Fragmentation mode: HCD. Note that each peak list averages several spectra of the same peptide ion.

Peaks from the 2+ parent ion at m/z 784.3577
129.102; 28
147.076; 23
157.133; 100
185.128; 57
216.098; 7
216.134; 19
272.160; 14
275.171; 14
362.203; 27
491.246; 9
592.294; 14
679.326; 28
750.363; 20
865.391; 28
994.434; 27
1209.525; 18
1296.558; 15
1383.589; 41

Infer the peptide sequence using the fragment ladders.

With m/z 784.3577 and charge 2+, the precursor has a neutral mass of 1566.701 Da.

Start at 19.018 (water plus a proton) and follow the y series from the C-terminus:
y1 147.076: +128.058 = Q
y2 275.171: +128.095 = K
y3 362.203: +87.032 = S
y4 491.246: +129.043 = E
y5 592.294: +101.048 = T
y6 679.326: +87.032 = S
y7 750.363: +71.037 = A
y8 865.391: +115.028 = tentatively D
y9 994.434: +129.043 = E
y11 1209.525: +215.091 = a gap that may be N + T, or Q + S (this step gives no order)
y12 1296.558: +87.033 = S
y13 1383.589: +87.031 = S
Subtracting the last y ion from MH+: 184.12 = a gap that may be A + L/I (this step gives no order)

b ladder, read from the N-terminal end, beginning with a proton (1.007):
b2 185.128: +184.121 = a gap that may be A + L/I (this step gives no order)
b3 272.160: +87.032 = S

So far the sequence reads {184.121}SS{215.091}E{115.028}ASTESKQ, with masses in place of the unread parts.

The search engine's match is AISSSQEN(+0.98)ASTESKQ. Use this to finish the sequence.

AI accounts for the 184.121 gap (calc. 184.121).
SQ accounts for the 215.091 gap (calc. 215.091).
N(+0.98) accounts for the 115.028 gap (calc. 115.027).
The whole peptide comes to 1566.701 Da, against 1566.701 measured.

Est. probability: 0.99
Matched peaks: y1 at 147.076; a2 at 157.133; b2 at 185.128; int. SQ at 216.098; int. SK at 216.134; b3 at 272.160; y2 at 275.171; y3 at 362.203; y4 at 491.246; y5 at 592.294; y6 at 679.326; y7 at 750.363; y8 at 865.391; y9 at 994.434; y11 at 1209.525; y12 at 1296.558; y13 at 1383.589